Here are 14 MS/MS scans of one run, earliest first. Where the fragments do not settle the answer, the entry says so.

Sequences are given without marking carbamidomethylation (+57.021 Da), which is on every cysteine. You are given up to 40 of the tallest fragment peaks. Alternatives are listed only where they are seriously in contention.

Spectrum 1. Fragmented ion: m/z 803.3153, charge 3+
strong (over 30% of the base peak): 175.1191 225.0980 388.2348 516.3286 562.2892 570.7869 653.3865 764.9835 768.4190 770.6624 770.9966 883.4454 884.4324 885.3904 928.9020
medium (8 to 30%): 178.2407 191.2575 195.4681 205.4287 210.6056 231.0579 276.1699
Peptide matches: {"DDSHS(+79.97)AEDSEDEKDDHKNVR": 0.40, "DDSHSAEDS(+79.97)EDEKDDHKNVR": 0.25, "DDS(+79.97)HSAEDSEDEKDDHKNVR": 0.20}
Assignments (top candidate):
  175.1191 y1 +R
  388.2348 y3 +NV
  516.3286 y4 +K
  653.3865 y5 +H
  768.4190 y6 +D
  883.4454 y7 +D
  570.7869 y9++ +EK
  231.0579 b2 +DD
  562.2892 y9-NH3++
  885.3904 y15-NH3++
  770.6624 precursor-H3PO4+++
  225.0980 internal SH
  770.9966 precursor-H3PO4+++ 13C

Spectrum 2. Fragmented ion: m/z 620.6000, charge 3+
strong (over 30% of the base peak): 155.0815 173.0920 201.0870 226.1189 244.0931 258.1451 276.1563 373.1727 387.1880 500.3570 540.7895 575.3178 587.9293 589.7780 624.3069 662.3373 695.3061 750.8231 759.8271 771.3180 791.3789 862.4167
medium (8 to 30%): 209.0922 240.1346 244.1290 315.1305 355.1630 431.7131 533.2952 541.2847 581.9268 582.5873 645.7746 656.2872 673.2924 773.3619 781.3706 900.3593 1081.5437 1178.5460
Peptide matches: {"AEDGAAPS(+79.97)PSSET(+79.97)PKKK": 0.50, "AEDGAAPS(+79.97)PSS(+79.97)ETPKKK": 0.20, "AEDGAAPS(+79.97)PS(+79.97)SETPKKK": 0.10, "AEDGAAPSPSS(+79.97)ET(+79.97)PKKK": 0.05}
Assignments (top candidate):
  500.3570 y4
  1081.5437 y9
  673.2924 y11++ +PS(+79.97)
  201.0870 b2 +AE
  624.3069 y11-H3PO4++
  781.3706 y15-H3PO4++
  173.0920 a2
  587.9293 precursor-H3PO4+++
  240.1346 internal AAP
  244.0931 internal DGA
  315.1305 internal DGAA

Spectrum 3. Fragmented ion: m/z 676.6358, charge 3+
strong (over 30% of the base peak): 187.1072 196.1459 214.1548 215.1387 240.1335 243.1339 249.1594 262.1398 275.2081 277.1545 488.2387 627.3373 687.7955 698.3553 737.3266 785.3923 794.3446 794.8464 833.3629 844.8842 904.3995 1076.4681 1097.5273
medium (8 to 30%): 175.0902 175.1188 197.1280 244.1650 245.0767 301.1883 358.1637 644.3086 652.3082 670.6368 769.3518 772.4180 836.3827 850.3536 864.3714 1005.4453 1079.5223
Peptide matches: {"QLSSPNHS(+79.97)PSQSPNQSPR": 0.80}
Assignments:
  175.1188 y1 +R
  698.3553 y6
  785.3923 y7 +S
  1097.5273 y10 +PSQ
  850.3536 y15++
  1079.5223 y10-H2O
  652.3082 y12-H3PO4++
  844.8842 y16-H3PO4++
  214.1548 a2
  301.1883 a3
  670.6368 precursor-H2O+++

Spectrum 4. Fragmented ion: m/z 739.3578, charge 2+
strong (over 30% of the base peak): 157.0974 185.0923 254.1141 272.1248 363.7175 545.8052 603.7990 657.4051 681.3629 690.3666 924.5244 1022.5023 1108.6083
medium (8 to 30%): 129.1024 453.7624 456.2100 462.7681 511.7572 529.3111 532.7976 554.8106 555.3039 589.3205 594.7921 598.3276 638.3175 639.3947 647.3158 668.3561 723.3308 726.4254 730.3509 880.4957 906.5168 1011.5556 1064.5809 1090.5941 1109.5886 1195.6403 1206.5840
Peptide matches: {"SPSPSPTS(+79.97)PGSLRK": 0.90}
Assignments:
  657.4051 y6
  1022.5023 y9 +PTS(+79.97)
  511.7572 y9++
  1206.5840 y11 +PS
  603.7990 y11++
  647.3158 y12++ +S
  185.0923 b2 +SP
  272.1248 b3 +S
  456.2100 b5 +PS
  129.1024 y1-H2O
  639.3947 y6-H2O
  726.4254 y7-H3PO4
  363.7175 y7-H3PO4++
  924.5244 y9-H3PO4
  462.7681 y9-H3PO4++
  1011.5556 y10-H3PO4
  1108.6083 y11-H3PO4
  554.8106 y11-H3PO4++
  594.7921 y11-H2O++
  1195.6403 y12-H3PO4
  598.3276 y12-H3PO4++
  254.1141 b3-H2O
  723.3308 b8-H3PO4
  157.0974 a2
  690.3666 precursor-H3PO4++
  730.3509 precursor-H2O++

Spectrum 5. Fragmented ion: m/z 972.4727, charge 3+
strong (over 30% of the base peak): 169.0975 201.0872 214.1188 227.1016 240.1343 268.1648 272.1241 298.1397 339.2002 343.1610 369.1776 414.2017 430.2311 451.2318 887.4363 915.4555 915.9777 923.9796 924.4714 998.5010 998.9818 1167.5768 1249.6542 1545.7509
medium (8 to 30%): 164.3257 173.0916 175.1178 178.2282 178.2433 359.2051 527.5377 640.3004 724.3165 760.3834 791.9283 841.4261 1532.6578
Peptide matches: {"AEAAAAPAVAPGPAQPGHVS(+79.97)PTPATTSPGEK": 0.55, "AEAAAAPAVAPGPAQPGHVSPT(+79.97)PATTSPGEK": 0.25}
Assignments (top candidate):
  430.2311 y4
  887.4363 y9
  1167.5768 y24++
  201.0872 b2 +AE
  272.1241 b3 +A
  343.1610 b4 +A
  414.2017 b5 +A
  173.0916 a2
  214.1188 internal AAA
  240.1343 internal AAP
  268.1648 internal PAV
  339.2002 internal APAV
  451.2318 internal PGPAQ

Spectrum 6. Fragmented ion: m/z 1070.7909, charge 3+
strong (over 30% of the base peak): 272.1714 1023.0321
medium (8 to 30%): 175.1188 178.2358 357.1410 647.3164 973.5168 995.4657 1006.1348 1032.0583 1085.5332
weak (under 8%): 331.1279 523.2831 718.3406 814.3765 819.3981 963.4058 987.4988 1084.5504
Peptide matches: {"AAKPCPTEAS(+79.97)PPAASPSGDSS(+79.97)PPATAPYDPR": 0.25, "AAKPCPTEAS(+79.97)PPAAS(+79.97)PSGDSSPPATAPYDPR": 0.20, "AAKPCPTEASPPAAS(+79.97)PSGDSS(+79.97)PPATAPYDPR": 0.10, "AAKPCPTEAS(+79.97)PPAASPSGDS(+79.97)SPPATAPYDPR": 0.05}
Assignments (top candidate):
  175.1188 y1 +R
  272.1714 y2 +P
  647.3164 y5 +PYD
  718.3406 y6 +A
  819.3981 y7 +T
  987.4988 y9 +PA
  1084.5504 y10 +P
  995.4657 b10-H3PO4
  357.1410 internal PSGD

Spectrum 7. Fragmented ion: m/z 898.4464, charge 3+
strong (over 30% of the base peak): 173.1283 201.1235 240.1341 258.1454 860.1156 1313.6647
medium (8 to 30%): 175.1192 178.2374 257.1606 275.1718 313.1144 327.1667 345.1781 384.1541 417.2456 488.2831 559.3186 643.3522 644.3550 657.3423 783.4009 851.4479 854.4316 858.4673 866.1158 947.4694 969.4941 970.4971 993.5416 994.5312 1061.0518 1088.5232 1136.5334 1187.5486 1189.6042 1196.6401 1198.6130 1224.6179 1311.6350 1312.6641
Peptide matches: {"SIGSLPEREPSASTS(+79.97)QKDLAAAAAQK": 0.50, "SIGSLPEREPSAST(+79.97)SQKDLAAAAAQK": 0.20, "SIGSLPEREPSAS(+79.97)TSQKDLAAAAAQK": 0.15}
Assignments (top candidate):
  275.1718 y2 +QK
  417.2456 y4 +AA
  488.2831 y5 +A
  559.3186 y6 +A
  858.4673 y9 +DLA
  201.1235 b2 +SI
  258.1454 b3 +G
  345.1781 b4 +S
  969.4941 b9
  1224.6179 b12 +PSA
  257.1606 y2-H2O
  240.1341 b3-H2O
  327.1667 b4-H2O
  173.1283 a2

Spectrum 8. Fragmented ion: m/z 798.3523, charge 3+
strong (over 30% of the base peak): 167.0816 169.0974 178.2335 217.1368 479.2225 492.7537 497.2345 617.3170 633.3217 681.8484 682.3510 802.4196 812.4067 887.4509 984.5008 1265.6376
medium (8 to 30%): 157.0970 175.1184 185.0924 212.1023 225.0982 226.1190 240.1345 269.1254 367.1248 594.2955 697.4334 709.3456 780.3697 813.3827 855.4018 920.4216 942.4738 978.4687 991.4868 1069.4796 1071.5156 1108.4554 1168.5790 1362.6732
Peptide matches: {"ASPTGT(+79.97)PGTT(+79.97)PPPSPGGGVGGAAWR": 0.30, "AS(+79.97)PTGTPGTT(+79.97)PPPSPGGGVGGAAWR": 0.25, "ASPTGT(+79.97)PGT(+79.97)TPPPSPGGGVGGAAWR": 0.10, "AS(+79.97)PTGTPGT(+79.97)TPPPSPGGGVGGAAWR": 0.10}
Assignments (top candidate):
  175.1184 y1 +R
  617.3170 y6
  887.4509 y10
  984.5008 y11 +P
  492.7537 y11++
  1071.5156 y12 +S
  1168.5790 y13 +P
  1265.6376 y14 +P
  633.3217 y14++
  1362.6732 y15 +P
  681.8484 y15++
  497.2345 b6-H3PO4
  594.2955 b7-H3PO4
  157.0970 internal GV
  167.0816 internal SP-H2O
  185.0924 internal SP
  212.1023 internal PGG
  269.1254 internal PGGG
  682.3510 y15++ 13C

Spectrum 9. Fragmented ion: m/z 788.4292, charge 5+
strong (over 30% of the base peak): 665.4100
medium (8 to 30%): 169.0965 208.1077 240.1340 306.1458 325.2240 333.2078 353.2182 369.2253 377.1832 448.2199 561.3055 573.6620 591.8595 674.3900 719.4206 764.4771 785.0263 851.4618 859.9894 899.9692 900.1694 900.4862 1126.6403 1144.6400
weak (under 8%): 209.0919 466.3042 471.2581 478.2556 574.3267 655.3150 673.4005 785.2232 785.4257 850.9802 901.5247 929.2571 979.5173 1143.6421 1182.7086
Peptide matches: {"QPPAALIKPASSPPSQSASPVKPPS(+79.97)PGTPALHVPAKPPR": 0.25, "QPPAALIKPASSPPSQSAS(+79.97)PVKPPSPGTPALHVPAKPPR": 0.15, "QPPAALIKPASS(+79.97)PPSQSASPVKPPSPGTPALHVPAKPPR": 0.10}
Assignments (top candidate):
  369.2253 y3 +PPR
  665.4100 y6 +PAK
  333.2078 y6++
  764.4771 y7 +V
  1182.7086 y11
  591.8595 y11++
  719.4206 y14++ +PGT
  899.9692 y17++ +PPS(+79.97)
  850.9802 y17-H3PO4++
  208.1077 b2-H2O
  209.0919 b2-NH3
  306.1458 b3-NH3
  377.1832 b4-NH3
  448.2199 b5-NH3
  561.3055 b6-NH3
  673.4005 b7-H2O
  674.3900 b7-NH3
  1143.6421 b12-H2O
  1144.6400 b12-NH3
  785.0263 precursor-NH3^5
  169.0965 internal PA
  240.1340 internal PAA
  325.2240 internal PVK
  353.2182 internal PAAL
  466.3042 internal PAALI
  785.2232 precursor-NH3^5 13C
  785.4257 precursor-NH3^5 13C2

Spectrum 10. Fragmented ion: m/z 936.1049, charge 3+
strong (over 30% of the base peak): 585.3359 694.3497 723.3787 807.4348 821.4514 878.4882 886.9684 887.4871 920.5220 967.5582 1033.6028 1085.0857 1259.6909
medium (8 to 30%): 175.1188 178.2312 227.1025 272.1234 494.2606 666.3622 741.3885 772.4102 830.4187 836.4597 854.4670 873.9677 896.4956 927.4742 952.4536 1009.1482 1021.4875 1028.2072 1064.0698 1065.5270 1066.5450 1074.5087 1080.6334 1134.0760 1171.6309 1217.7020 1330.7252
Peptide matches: {"GDVMSTACGT(+79.97)PGYVAPEVLAQKPYSK": 0.45, "GDVMS(+79.97)TACGTPGYVAPEVLAQKPYSK": 0.25, "GDVMST(+79.97)ACGTPGYVAPEVLAQKPYSK": 0.15}
Assignments (top candidate):
  494.2606 y4
  821.4514 y7 +AQK
  1033.6028 y9 +VL
  1259.6909 y11 +PE
  1330.7252 y12 +A
  873.9677 y16++
  272.1234 b3 +GDV

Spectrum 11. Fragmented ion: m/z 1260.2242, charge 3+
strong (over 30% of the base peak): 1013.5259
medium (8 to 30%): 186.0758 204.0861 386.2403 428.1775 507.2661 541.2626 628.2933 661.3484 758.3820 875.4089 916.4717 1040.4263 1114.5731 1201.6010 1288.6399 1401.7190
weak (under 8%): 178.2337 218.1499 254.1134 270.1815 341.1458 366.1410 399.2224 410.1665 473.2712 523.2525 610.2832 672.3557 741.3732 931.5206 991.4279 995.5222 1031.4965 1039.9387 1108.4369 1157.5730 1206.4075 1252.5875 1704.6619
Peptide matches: unidentified

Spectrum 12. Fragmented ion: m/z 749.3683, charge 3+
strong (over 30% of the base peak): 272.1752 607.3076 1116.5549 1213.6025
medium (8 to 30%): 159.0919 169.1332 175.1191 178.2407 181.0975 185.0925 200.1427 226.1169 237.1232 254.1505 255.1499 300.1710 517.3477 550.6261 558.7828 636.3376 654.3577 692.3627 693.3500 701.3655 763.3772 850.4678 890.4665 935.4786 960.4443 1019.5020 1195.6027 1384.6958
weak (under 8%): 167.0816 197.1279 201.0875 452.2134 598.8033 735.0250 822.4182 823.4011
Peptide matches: {"WLAES(+79.97)PVGLPPEEEDKLTR": 0.99}
Assignments:
  175.1191 y1 +R
  517.3477 y4 +KLT
  890.4665 y7 +EED
  1019.5020 y8 +E
  1116.5549 y9 +P
  558.7828 y9++
  1213.6025 y10 +P
  607.3076 y10++
  692.3627 y12++ +GL
  300.1710 b2 +WL
  1195.6027 y10-H2O
  822.4182 b8-H3PO4
  272.1752 a2
  169.1332 internal PV-CO
  197.1279 internal PV
  201.0875 internal AE
  254.1505 internal PVG
  159.0919 imm W

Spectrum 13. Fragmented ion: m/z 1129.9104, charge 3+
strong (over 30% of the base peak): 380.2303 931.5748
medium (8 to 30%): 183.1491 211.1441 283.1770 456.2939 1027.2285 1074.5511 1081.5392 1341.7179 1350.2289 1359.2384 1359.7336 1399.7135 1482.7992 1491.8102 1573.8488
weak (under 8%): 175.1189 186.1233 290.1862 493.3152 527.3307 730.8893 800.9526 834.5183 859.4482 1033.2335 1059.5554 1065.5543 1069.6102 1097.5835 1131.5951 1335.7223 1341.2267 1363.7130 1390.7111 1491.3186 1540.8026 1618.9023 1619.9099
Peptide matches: {"LPPGKPGVGDVSRPFS(+79.97)PPIHSSS(+79.97)PPPIAPLAR": 0.45, "LPPGKPGVGDVSRPFS(+79.97)PPIHS(+79.97)SSPPPIAPLAR": 0.15, "LPPGKPGVGDVS(+79.97)RPFSPPIHSSS(+79.97)PPPIAPLAR": 0.10, "LPPGKPGVGDVSRPFS(+79.97)PPIHSS(+79.97)SPPPIAPLAR": 0.05}
Assignments (top candidate):
  175.1189 y1 +R
  456.2939 y4 +PLA
  527.3307 y5 +A
  834.5183 y8 +PPI
  931.5748 y9 +P
  211.1441 b2 +LP
  493.3152 b5 +PGK
  1081.5392 y10-NH3
  1618.9023 y16-H3PO4
  290.1862 b3-H2O
  1573.8488 b16-H3PO4
  183.1491 a2
  186.1233 internal GK
  283.1770 internal PGK
  380.2303 internal PPGK
  1619.9099 y16-H3PO4 13C

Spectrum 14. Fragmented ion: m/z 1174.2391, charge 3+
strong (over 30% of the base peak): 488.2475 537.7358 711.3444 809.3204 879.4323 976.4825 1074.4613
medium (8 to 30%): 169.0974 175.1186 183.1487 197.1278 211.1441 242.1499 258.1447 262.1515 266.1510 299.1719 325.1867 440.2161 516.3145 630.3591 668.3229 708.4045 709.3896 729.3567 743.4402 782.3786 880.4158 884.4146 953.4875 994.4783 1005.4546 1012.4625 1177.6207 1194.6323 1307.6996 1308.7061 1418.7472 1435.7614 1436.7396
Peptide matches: {"QLGLAKDPLEEIQPLNDLDESQPPAPGS(+79.97)PESR": 0.90}
Assignments:
  175.1186 y1 +R
  262.1515 y2 +S
  488.2475 y4 +PE
  809.3204 y7 +PGS(+79.97)
  1074.4613 y10 +PPA
  537.7358 y10++
  242.1499 b2 +QL
  299.1719 b3 +G
  1194.6323 b11
  1435.7614 b13 +IQ
  711.3444 y7-H3PO4
  782.3786 y8-H3PO4
  879.4323 y9-H3PO4
  440.2161 y9-H3PO4++
  976.4825 y10-H3PO4
  994.4783 y19-H3PO4++
  708.4045 b7-H2O
  709.3896 b7-NH3
  1177.6207 b11-NH3
  1418.7472 b13-NH3
  169.0974 internal PA
  183.1487 internal PL-CO
  211.1441 internal PL
  266.1510 internal PPA
  325.1867 internal PLN
  668.3229 internal PLNDLD

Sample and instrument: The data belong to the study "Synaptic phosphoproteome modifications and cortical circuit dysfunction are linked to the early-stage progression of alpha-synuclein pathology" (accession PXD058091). Sample organism: Mus musculus. Digested with trypsin. These are HCD spectra acquired on Orbitrap Fusion Lumos.